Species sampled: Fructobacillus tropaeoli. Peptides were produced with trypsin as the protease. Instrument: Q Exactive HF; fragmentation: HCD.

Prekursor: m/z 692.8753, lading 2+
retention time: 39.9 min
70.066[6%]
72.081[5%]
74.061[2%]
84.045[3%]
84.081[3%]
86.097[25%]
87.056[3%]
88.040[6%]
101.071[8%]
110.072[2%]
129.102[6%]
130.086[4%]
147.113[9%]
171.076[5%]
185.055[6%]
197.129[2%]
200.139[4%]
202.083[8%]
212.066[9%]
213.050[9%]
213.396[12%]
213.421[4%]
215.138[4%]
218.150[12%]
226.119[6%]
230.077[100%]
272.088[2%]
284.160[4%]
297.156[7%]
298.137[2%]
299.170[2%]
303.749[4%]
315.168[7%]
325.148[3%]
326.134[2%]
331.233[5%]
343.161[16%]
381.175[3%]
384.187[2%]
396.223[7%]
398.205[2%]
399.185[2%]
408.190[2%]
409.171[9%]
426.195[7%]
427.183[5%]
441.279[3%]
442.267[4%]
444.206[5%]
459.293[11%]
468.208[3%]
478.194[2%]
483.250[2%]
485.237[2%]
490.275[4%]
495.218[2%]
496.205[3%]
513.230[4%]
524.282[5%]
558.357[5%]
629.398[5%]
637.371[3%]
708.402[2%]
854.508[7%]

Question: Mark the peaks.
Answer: 230.08 b(2); 86.10 L/I immonium; 343.16 b(3); 218.15 y(2); 459.29 y(4); 213.05 b(2)-NH3; 147.11 y(1); 212.07 b(2)-H2O; 202.08 a(2); 101.07 Q immonium; 426.20 b(4)-H2O; 854.51 y(8); 396.22 internal-PQAV; 315.17 a(3); 297.16 internal-PQA; 88.04 a(1); 226.12 internal-PQ; 129.10 y(1)-H2O; 70.07 P immonium; 524.28 internal-PQAVQ; 444.21 b(4); 558.36 y(5); 331.23 y(3); 427.18 b(4)-NH3; 72.08 V immonium; 629.40 y(6); 215.14 internal-LT; 130.09 y(1)-NH3; 442.27 y(4)-NH3; 513.23 b(5)-H2O; 200.14 y(2)-H2O; 84.08 K-NH3 immonium; 441.28 y(4)-H2O; 325.15 b(3)-H2O; 84.05 Q-NH3 immonium; 87.06 N immonium; 197.13 internal-LT-H2O; 326.13 b(3)-NH3; 299.17 internal-QAV; 384.19 internal-SPQA; 74.06 T immonium

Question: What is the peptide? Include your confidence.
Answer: DNLTSPQAVQIAK, 0.99